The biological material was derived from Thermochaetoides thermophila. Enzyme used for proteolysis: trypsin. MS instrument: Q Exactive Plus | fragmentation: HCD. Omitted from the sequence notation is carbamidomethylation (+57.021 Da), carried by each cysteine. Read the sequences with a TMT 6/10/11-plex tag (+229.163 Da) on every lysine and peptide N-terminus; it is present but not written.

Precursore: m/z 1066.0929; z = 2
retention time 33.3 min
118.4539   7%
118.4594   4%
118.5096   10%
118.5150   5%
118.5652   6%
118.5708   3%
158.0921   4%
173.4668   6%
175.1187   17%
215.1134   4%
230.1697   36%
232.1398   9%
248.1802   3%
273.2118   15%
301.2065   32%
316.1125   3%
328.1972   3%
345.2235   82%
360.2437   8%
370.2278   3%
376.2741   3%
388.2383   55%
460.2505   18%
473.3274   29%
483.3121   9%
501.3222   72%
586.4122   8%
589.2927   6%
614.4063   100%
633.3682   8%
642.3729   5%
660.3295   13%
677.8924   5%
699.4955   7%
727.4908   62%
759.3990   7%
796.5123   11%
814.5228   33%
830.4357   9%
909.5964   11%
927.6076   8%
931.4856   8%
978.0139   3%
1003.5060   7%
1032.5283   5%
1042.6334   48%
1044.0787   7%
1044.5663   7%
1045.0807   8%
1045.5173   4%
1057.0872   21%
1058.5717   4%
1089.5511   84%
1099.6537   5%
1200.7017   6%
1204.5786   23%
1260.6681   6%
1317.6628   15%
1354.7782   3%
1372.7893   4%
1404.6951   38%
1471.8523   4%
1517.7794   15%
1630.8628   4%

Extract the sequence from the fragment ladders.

The precursor ion at m/z 1066.0929 carries charge 2+, so its neutral mass is 2130.171 Da.

Take water plus a proton (19.018) as the start and read the y series from the C-terminus:
y1 175.1187: +156.1009 = R
y2 232.1398: +57.0211 = G
y3 345.2235: +113.0837 = L/I
y4 460.2505: +115.0270 = D
y5 589.2927: +129.0422 = E
y6 660.3295: +71.0368 = A
y7 759.3990: +99.0695 = V
y8 830.4357: +71.0367 = A
y9 931.4856: +101.0499 = T
y10 1032.5283: +101.0427 = T
y11 1089.5511: +57.0228 = G
y12 1204.5786: +115.0275 = D
y13 1317.6628: +113.0842 = L/I
y14 1404.6951: +87.0323 = S
y15 1517.7794: +113.0843 = L/I
y16 1630.8628: +113.0834 = L/I
Going from the last y ion to the whole peptide (MH+): 500.32 = an unread stretch

From the N-terminus, the b series, with one proton (1.007) as its origin:
b1 301.2065: +300.1992 = A with the terminal +229.16
b2 388.2383: +87.0318 = S
b3 501.3222: +113.0839 = L/I
b4 614.4063: +113.0841 = L/I
b5 727.4908: +113.0845 = L/I
b6 814.5228: +87.0320 = S
b7 927.6076: +113.0848 = L/I
b8 1042.6334: +115.0258 = D
b9 1099.6537: +57.0203 = G
b10 1200.7017: +101.0480 = T
b12 1372.7893: +172.0876 = a gap that fits A + T (order open)
b13 1471.8523: +99.0630 = V

The matched peptide is ASILLSLDGTTAVAEDIGR, calculated mass 2130.174 Da. The steps do not tell L from I, so the letters chosen there are not shown by the ladders.

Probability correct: 99%
Fragment matches:
158.0921: y1-NH3
175.1187: y1
215.1134: y2-NH3
230.1697: whole tag
232.1398: y2
273.2118: a1
301.2065: b1
316.1125: internal-AED
328.1972: y3-NH3
345.2235: y3
360.2437: a2
370.2278: b2-H2O
388.2383: b2
460.2505: y4
473.3274: a3
483.3121: b3-H2O
501.3222: b3
586.4122: a4
589.2927: y5
614.4063: b4
660.3295: y6
699.4955: a5
727.4908: b5
759.3990: y7
796.5123: b6-H2O
814.5228: b6
830.4357: y8
909.5964: b7-H2O
927.6076: b7
931.4856: y9
1032.5283: y10
1042.6334: b8
1057.0872: parent-H2O 2+
1089.5511: y11
1099.6537: b9
1200.7017: b10
1204.5786: y12
1317.6628: y13
1354.7782: b12-H2O
1372.7893: b12
1404.6951: y14
1471.8523: b13
1517.7794: y15
1630.8628: y16